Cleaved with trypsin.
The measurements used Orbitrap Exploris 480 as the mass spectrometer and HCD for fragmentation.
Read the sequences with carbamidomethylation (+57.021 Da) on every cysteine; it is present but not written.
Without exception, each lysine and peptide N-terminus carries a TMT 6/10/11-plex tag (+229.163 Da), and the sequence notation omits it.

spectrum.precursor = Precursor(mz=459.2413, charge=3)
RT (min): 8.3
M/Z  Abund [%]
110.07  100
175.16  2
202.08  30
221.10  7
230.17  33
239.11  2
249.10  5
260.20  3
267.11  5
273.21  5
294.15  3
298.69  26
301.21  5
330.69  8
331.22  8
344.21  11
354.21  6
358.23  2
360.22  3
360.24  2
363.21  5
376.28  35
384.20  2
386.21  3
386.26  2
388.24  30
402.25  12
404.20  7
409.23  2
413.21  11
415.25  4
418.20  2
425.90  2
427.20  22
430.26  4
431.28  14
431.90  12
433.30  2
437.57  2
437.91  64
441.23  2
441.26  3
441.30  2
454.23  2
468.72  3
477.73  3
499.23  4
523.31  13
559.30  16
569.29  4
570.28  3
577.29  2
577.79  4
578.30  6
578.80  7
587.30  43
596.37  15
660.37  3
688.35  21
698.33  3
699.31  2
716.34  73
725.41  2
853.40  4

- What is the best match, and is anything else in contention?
  NNEEHM[Oxidation]K, very likely

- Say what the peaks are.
  376.28 (y1) | 523.31 (y2) | 660.37 (y3) | 330.69 (y3++) | 344.21 (b1) | 587.30 (b3) | 716.34 (b4) | 853.40 (b5) | 427.20 (b5++) | 596.37 (y3-CH4SO) | 298.69 (y3-CH4SO++) | 725.41 (y4-CH4SO) | 386.21 (y4-H2O++) | 441.23 (b2-NH3) | 569.29 (b3-H2O) | 698.33 (b4-H2O) | 699.31 (b4-NH3) | 418.20 (b5-H2O++) | 430.26 (a2) | 559.30 (a3) | 688.35 (a4) | 437.91 (precursor-CH4SO+++) | 239.11 (int EH-CO) | 249.10 (int EH-H2O) | 267.11 (int EH) | 110.07 (imm. H) | 230.17 (intact tag)

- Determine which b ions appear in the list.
  b1, b3, b4 and b5.

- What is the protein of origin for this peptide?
  Bifunctional purine biosynthesis protein PurH (purH, A0AAD0YSB6, Chryseobacterium indologenes), residues 80 to 86.